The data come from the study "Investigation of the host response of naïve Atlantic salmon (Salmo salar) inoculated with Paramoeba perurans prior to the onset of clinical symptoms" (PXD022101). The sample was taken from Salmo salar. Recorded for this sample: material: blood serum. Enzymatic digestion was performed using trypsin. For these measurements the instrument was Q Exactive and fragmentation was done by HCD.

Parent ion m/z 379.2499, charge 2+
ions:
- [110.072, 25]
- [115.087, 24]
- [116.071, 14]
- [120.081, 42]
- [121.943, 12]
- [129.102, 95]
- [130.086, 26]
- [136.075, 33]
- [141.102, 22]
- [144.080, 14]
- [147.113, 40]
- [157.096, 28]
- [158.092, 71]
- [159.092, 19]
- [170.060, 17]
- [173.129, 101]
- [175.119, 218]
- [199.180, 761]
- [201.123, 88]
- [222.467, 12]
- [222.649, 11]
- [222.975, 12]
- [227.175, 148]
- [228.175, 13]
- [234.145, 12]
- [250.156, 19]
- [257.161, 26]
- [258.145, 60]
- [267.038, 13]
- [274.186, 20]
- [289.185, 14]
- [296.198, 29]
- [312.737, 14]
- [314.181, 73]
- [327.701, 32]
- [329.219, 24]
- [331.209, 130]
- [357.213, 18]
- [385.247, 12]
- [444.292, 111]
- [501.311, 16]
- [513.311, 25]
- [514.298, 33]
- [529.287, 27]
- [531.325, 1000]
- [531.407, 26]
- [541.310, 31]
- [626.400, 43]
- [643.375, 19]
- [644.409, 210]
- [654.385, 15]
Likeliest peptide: LLSLGVR
Posterior probability: 0.99
Could also be: none in contention
PTMs: none
Calculated mass: 756.4858 Da
Share of listed intensity explained: 85%
Backbone bonds with an ion: 6 of 6
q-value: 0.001
Residues the ladder does not order: none
Fragment matches: 175.119 (y1); 274.186 (y2); 331.209 (y3); 444.292 (y4); 222.649 (y4++); 531.325 (y5); 644.409 (y6); 227.175 (b2); 158.092 (y1-NH3); 257.161 (y2-NH3); 314.181 (y3-NH3); 513.311 (y5-H2O); 514.298 (y5-NH3); 626.400 (y6-H2O); 296.198 (b3-H2O); 199.180 (a2); 129.102 (internal-GV-CO); 157.096 (internal-GV); 173.129 (internal-LS-CO); 201.123 (internal-LS); 258.145 (internal-SLG); 357.213 (internal-SLGV)